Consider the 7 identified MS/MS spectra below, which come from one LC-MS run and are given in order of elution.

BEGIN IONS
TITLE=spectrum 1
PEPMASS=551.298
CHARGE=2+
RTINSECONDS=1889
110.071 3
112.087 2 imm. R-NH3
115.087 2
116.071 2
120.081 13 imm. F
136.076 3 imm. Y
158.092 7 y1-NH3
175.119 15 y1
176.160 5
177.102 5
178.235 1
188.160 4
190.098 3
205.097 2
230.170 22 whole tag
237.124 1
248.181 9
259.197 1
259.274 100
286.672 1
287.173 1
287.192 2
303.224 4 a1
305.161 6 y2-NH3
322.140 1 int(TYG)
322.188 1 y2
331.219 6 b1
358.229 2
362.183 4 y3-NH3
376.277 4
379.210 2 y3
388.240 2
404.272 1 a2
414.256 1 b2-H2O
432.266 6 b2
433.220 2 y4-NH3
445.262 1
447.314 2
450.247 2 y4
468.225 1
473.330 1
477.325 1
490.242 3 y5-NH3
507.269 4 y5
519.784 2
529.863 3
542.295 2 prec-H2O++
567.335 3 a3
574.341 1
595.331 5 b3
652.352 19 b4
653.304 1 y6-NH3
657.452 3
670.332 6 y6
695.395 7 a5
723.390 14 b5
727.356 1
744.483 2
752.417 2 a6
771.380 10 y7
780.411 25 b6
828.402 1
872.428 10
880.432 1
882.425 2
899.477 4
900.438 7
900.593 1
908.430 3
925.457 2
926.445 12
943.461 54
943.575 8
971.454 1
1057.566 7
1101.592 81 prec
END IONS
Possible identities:
1. [+229.1629]-TTYGAGFR [very strong]
Theoretical neutral mass: 1100.5817 Da

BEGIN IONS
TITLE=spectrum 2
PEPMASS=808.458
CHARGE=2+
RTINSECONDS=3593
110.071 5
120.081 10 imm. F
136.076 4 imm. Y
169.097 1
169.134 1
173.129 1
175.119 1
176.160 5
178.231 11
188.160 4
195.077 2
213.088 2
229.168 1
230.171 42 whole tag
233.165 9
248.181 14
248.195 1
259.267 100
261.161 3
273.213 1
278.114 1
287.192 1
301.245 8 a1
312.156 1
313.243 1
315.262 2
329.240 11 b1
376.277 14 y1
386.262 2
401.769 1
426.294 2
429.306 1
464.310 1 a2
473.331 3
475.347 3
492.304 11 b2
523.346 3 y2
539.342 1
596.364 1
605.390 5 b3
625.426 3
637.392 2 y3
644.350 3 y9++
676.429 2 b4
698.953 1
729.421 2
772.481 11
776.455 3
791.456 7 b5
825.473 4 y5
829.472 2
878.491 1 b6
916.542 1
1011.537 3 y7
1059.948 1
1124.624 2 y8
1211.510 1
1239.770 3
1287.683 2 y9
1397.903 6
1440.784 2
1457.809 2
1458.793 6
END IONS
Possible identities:
1. [+229.1629]-VYIADSTNFK[+229.1629] [very strong]
Theoretical neutral mass: 1614.9023 Da

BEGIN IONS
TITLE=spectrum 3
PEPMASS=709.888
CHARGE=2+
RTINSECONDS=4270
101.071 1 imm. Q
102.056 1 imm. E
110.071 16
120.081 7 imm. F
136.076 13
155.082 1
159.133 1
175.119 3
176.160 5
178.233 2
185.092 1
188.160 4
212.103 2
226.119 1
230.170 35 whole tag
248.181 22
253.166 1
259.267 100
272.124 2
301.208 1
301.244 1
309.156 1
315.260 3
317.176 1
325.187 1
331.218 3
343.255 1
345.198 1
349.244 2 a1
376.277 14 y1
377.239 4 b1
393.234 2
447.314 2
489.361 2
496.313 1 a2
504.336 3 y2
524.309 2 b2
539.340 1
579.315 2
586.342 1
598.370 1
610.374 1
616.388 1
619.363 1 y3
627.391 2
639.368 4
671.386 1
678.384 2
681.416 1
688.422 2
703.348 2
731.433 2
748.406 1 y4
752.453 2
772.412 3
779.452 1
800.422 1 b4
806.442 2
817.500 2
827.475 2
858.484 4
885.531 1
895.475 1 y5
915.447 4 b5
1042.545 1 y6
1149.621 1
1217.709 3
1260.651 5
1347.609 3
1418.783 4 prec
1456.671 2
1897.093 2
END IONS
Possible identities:
1. [+229.1629]-FFFEDQK[+229.1629] [strong]
Theoretical neutral mass: 1417.7647 Da

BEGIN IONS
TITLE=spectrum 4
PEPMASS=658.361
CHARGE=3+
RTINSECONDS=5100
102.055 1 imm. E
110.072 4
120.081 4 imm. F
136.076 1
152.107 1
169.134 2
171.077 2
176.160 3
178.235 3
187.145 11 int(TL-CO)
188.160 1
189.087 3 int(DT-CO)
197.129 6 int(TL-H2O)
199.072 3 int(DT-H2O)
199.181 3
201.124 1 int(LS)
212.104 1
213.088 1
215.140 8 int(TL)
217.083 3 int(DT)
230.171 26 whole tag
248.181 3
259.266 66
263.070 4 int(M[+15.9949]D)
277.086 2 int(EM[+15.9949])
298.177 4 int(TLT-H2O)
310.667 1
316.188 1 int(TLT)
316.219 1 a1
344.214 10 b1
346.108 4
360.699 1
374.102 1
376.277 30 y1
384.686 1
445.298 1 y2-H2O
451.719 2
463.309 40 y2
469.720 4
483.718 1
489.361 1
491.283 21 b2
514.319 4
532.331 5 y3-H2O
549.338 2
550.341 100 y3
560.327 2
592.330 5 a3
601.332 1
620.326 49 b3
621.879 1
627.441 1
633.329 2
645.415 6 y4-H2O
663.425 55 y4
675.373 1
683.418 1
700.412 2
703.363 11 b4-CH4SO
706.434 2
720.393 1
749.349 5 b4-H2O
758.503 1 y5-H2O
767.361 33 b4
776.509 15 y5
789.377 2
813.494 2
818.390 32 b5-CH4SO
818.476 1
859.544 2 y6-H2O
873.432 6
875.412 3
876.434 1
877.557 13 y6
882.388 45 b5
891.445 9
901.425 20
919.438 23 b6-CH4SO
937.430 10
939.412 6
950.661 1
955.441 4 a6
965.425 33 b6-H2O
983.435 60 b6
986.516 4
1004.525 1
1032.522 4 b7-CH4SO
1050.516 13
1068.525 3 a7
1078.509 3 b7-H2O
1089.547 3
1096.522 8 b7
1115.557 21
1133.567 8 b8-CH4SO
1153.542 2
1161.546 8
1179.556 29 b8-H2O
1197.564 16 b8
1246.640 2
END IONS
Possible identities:
1. [+229.1629]-NFEM[+15.9949]DTLTLLSSK[+229.1629] [very strong]
Theoretical neutral mass: 1972.0593 Da

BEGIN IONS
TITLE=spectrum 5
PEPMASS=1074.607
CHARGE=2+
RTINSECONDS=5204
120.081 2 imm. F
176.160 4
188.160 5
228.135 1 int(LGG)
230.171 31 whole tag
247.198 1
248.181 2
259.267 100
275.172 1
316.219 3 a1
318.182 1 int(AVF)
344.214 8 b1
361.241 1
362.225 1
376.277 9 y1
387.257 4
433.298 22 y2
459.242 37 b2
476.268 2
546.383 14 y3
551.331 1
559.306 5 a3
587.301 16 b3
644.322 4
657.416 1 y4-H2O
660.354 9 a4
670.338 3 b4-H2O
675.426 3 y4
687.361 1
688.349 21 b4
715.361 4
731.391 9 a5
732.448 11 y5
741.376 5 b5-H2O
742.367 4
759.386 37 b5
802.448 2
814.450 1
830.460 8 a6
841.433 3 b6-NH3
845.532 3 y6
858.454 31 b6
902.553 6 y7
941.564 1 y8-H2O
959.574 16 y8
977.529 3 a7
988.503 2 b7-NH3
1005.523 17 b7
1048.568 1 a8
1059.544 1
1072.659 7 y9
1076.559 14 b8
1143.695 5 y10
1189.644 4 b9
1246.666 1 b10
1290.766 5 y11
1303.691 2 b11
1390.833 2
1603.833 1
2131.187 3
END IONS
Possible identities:
1. [+229.1629]-NDQTAVFALGGLGEIGK[+229.1629] [very strong]
Theoretical neutral mass: 2147.1992 Da

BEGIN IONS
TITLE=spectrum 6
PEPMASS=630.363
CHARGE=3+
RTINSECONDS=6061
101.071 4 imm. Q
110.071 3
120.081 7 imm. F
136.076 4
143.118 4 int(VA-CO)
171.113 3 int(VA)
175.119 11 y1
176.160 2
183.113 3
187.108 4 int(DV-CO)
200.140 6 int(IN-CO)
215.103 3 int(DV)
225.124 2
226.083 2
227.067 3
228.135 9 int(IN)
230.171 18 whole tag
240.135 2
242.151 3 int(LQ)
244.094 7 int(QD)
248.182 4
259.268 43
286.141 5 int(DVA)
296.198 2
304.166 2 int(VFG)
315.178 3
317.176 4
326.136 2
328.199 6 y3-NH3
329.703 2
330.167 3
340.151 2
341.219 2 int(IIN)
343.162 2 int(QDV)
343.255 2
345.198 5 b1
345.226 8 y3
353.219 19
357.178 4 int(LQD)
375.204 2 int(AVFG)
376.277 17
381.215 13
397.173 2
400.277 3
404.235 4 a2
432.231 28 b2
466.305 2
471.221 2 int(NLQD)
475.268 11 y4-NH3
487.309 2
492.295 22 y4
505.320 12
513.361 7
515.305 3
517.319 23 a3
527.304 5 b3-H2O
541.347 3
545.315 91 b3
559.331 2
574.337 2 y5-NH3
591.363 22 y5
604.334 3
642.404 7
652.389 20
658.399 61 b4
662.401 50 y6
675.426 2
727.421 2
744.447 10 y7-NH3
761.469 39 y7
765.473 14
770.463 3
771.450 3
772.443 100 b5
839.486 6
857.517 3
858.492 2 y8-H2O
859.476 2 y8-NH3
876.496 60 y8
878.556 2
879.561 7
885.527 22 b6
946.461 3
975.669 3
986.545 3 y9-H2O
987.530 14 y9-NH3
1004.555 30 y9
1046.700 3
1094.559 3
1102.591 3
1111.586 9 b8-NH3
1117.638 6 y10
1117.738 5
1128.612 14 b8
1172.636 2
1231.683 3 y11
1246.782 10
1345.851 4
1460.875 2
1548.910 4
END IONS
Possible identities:
1. [+229.1629]-DSIINLQDVAVFGLR [very strong]
Theoretical neutral mass: 1888.0621 Da

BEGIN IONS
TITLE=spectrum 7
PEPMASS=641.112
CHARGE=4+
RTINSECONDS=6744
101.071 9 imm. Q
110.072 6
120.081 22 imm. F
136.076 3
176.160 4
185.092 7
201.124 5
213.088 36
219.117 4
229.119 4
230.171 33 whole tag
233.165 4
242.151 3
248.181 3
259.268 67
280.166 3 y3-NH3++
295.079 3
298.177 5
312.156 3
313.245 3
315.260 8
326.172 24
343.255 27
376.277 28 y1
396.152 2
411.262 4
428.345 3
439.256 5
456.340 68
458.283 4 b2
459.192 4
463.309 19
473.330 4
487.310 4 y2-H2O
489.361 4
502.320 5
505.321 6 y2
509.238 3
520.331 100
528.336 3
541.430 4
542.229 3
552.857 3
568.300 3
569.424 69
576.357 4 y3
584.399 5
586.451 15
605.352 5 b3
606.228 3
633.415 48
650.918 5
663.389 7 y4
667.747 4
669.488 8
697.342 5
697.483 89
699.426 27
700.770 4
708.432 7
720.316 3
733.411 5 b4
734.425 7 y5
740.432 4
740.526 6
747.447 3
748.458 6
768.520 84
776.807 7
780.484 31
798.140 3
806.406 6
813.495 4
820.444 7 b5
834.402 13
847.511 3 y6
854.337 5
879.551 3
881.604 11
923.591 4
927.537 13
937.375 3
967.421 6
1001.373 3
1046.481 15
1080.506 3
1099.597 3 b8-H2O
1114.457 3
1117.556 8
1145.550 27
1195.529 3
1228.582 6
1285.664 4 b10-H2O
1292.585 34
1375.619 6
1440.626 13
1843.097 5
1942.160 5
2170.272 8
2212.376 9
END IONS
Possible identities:
1. [+229.1629]-DLFQSPTVEGLAQVIASAEK[+229.1629] [strong]
Theoretical neutral mass: 2560.4154 Da

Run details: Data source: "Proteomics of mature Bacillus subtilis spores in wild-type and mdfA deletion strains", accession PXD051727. Species sampled: Bacillus subtilis PY79. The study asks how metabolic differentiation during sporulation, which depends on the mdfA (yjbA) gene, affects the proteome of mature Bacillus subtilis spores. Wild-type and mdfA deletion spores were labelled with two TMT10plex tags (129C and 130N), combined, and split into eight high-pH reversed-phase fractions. Conditions of this sample: strain: PY79; material: mature spores; extract: high pH reversed-phase peptide fraction; fraction: 5. Protease for the digest: trypsin. The instrument in this experiment was Orbitrap Fusion.